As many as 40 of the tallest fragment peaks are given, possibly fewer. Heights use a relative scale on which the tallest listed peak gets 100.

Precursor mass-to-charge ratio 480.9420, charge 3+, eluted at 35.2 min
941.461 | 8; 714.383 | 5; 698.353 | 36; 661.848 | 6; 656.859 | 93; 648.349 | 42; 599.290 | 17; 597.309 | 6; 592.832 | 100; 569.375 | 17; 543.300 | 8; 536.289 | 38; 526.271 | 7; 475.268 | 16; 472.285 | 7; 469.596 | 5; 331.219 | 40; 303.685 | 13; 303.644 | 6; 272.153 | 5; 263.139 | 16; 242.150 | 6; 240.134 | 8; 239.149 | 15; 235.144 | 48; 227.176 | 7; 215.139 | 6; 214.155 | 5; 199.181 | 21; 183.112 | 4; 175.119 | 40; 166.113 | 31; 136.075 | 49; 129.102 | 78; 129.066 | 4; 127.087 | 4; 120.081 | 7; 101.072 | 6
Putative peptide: KQLIAC(cam)LAPDRR - 99%
Modified residues: carbamidomethylation on C6
Elemental formula: C61H109N21O17S
Calculated monoisotopic mass: 1439.8031 Da
Share of listed intensity explained: 61%
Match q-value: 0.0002
Precursor neutral mass: 1439.804 Da
Interpreted peaks: 101.07 imm Q | 120.08 b(2)-H2O++ | 166.11 y(2)++ | 175.12 y(1) | 199.18 internal-LI-CO | 214.16 internal-QL-CO | 227.18 internal-LI | 239.15 b(2)-H2O | 240.13 b(2)-NH3 | 242.15 internal-QL | 272.15 y(4)++ | 331.22 y(2) | 475.27 p-NH3+++ | 526.27 y(4)-NH3 | 536.29 y(9)++ | 543.30 y(4) | 592.83 y(10)++ | 597.31 y(5)-NH3 | 648.35 y(11)-NH3++ | 656.86 y(11)++ | 941.46 y(8)-NH3

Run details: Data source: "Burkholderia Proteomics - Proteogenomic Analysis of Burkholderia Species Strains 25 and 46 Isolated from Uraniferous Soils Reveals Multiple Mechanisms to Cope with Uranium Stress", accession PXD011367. Material from Burkholderia sp. H5.7(2011) was analysed. The sample: strain: SRS-46; genome: SAMN08567954; material: cells; treatment: untreated (no uranium); dose: 0 µM uranium; time: 1 day; medium: 4 M medium with 0.04% yeast extract. Cleaved with trypsin. Instrument = Q Exactive.